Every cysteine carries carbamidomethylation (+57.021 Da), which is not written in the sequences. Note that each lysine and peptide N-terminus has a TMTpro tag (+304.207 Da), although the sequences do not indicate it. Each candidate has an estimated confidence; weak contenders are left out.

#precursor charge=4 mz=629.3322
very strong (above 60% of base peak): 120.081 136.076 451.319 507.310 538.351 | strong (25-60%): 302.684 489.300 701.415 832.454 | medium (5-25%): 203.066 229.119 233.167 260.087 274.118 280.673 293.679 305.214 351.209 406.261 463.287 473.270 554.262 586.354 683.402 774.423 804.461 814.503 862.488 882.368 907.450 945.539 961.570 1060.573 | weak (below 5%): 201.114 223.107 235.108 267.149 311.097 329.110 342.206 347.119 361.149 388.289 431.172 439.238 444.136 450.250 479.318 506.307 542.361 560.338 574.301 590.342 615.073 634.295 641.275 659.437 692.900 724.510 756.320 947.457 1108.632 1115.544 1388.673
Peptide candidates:
1. TTPPMLDSDGSFFLYSK, probability 99%
Modifications: only the fixed ones
Bonds covered: 12 of 16
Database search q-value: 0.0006
Fragment matches:
120.081,immonium F
136.076,immonium Y
203.066,DS internal
229.119,LD internal
235.108,SF internal
260.087,SDG internal
305.214,tag ion
342.206,y3-H2O++
347.119,SDGS internal
351.209,y3++
406.261,b1
439.238,PPML internal
451.319,y1
479.318,a2
489.300,b2-H2O
507.310,b2
538.351,y2
554.262,PPMLD internal
586.354,b3-H2O
683.402,b4-H2O
701.415,b4
804.461,a5
814.503,y4
832.454,b5
907.450,y13++
945.539,b6
947.457,y14-NH3++
961.570,y5
1060.573,b7
1108.632,y6
1388.673,b11-H2O

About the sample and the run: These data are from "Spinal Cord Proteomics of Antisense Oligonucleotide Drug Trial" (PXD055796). This sample is of Homo sapiens origin. Sample conditions: run type: fraction series; material: spinal cord tissue; extract: high-pH reversed-phase peptide fraction; fraction: 06. Peptides were generated by digestion with trypsin. The measurements used Orbitrap Astral as the mass spectrometer and HCD for fragmentation.